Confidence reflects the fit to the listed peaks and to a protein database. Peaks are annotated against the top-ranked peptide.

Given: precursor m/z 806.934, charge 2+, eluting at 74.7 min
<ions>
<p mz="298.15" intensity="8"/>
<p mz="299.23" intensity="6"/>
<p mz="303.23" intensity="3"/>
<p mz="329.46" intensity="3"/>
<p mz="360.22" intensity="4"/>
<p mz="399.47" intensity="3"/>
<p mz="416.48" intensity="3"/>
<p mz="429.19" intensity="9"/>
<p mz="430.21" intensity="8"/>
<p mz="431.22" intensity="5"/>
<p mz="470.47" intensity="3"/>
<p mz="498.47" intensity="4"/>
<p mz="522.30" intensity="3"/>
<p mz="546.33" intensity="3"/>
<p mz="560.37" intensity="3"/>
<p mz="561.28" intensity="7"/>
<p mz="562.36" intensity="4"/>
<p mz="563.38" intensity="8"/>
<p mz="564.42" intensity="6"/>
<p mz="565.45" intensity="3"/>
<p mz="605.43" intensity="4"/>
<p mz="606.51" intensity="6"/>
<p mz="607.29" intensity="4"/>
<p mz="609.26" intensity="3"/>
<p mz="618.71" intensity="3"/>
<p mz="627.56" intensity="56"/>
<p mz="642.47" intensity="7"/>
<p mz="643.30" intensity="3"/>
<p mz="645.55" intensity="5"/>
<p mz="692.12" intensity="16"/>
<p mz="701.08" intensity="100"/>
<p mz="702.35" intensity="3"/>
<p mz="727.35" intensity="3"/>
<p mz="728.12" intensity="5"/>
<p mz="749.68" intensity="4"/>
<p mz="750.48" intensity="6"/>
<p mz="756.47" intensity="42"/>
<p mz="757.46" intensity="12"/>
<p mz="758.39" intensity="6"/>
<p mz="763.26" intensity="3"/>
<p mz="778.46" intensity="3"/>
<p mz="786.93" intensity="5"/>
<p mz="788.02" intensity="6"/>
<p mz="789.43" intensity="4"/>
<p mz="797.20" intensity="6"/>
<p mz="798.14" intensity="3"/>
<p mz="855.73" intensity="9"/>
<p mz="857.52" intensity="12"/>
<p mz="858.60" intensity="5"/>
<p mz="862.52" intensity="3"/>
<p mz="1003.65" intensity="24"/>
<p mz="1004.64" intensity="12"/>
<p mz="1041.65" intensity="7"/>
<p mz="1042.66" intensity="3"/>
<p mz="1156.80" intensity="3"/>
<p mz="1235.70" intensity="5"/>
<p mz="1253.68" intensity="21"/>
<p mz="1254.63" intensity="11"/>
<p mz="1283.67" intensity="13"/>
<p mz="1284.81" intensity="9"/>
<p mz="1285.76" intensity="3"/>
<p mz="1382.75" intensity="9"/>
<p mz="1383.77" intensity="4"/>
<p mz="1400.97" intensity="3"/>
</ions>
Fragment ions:
m/z 360.22: b3
m/z 522.30: y4
m/z 627.56: y10²⁺
m/z 642.47: y5-NH3
m/z 643.30: y5-NH3 isotope
m/z 692.12: y11-H2O²⁺
m/z 701.08: y11²⁺
m/z 750.48: y12²⁺
m/z 756.47: y6
m/z 757.46: y6 isotope
m/z 758.39: b6
m/z 857.52: b7
m/z 858.60: b7 isotope
m/z 1041.65: y8
m/z 1042.66: y8 isotope
m/z 1235.70: y10-H2O
m/z 1253.68: y10
m/z 1254.63: y10 isotope
m/z 1382.75: y11-H2O
Candidates, best first:
#1 LVFPDWVPHDFLK: almost certain, 99%
Modifications: none | Monoisotopic mass: 1611.8449 Da | Explained intensity: 58% | Cleavages seen: 7 of 12 | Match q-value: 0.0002 | Order not fixed by the main ion series: P4-D5, P8-H9, D10-K13

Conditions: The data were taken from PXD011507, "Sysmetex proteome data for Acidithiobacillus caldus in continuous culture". Sample source (organism): Acidithiobacillus caldus. Recorded for this sample: strain: DSM 8584; genome: GCF_000175575.2; setting: axenic continuous culture, 38 °C; medium: Mackintosh basal salt medium with 5 mM potassium tetrathionate, pH 2.0. The proteins underwent trypsin digestion. Setup: LTQ Orbitrap Elite, CID. MS2 resolution: low (0.5 m/z tolerance).